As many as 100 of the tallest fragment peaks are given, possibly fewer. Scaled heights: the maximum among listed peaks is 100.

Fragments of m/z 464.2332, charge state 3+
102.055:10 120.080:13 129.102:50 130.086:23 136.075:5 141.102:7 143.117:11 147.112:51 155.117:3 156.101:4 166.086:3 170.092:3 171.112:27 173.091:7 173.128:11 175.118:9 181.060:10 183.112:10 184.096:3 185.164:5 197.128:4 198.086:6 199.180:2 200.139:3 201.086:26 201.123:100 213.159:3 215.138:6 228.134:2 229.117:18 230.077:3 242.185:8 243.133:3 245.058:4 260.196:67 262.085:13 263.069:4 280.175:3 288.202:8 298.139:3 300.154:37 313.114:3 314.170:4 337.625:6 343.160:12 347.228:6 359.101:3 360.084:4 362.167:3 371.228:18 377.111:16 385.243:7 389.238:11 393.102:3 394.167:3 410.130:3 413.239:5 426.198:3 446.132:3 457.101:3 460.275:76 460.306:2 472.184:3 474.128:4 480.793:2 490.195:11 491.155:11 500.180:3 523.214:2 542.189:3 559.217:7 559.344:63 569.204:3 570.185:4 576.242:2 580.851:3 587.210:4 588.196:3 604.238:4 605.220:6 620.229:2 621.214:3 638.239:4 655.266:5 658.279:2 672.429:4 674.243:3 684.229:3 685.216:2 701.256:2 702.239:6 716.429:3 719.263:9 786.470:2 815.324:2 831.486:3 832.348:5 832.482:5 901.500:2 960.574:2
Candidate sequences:
1. VEM(ox)NENVLGELK: 0.95
PTMs: oxidation on M3
Calculated mass: 1389.6810 Da
Error: -2.3 ppm
Explained intensity: 51%
Backbone bonds with an ion: 6 of 11
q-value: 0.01
Observed mass: 1389.678 Da
Order taken from the database: V1-E2, M3-N4, E5-V7, L8-G9
Explained peaks: 102.055 immonium E | 129.102 y1-H2O | 130.086 y1-NH3 | 147.112 y1 | 201.123 a2 | 229.117 b2 | 242.185 y2-H2O | 260.196 y2 | 280.175 y5++ | 300.154 int. LGE | 343.160 int. ENV | 371.228 y3-H2O | 389.238 y3 | 413.239 int. LGEL | 426.198 b4-CH4SO | 472.184 b4-H2O | 490.195 b4 | 559.344 y5 | 815.324 b7-NH3 | 832.348 b7 | 901.500 y8

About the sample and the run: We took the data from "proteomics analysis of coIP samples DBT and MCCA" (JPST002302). This sample is of Mus musculus origin. Conditions of this sample: genotype: wild type; treatment: anti-MCCA antibody pull-down. Digest: trypsin. Tandem mass spectra were obtained on Q Exactive by means of HCD fragmentation.